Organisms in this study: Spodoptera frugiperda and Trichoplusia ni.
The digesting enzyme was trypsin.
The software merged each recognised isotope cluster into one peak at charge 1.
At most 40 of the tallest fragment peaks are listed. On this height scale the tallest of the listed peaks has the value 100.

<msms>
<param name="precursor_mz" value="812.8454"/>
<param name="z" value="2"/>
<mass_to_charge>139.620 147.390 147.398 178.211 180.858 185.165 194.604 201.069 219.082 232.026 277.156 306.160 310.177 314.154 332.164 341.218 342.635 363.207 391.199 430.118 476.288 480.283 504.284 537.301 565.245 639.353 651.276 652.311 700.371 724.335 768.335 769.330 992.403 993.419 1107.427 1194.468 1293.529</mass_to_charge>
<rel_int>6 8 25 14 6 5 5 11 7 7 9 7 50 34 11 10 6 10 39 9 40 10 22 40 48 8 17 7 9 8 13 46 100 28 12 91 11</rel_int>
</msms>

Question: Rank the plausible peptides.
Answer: MSLVSDPEDSEEMR - confident

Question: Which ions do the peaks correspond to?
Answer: 306.160 y2 +MR, 651.276 y5 +SEE, 992.403 y8 +PED, 1107.427 y9 +D, 1194.468 y10 +S, 1293.529 y11 +V, 219.082 b2 +MS, 332.164 b3 +L, 201.069 b2-H2O, 314.154 b3-H2O

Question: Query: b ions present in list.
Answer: b2 and b3.

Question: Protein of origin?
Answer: Nipped-B protein (LOC118267316, A0A9R0E5C2, Spodoptera frugiperda), residues 524 to 537 (not unique: other genes encoding it, 2).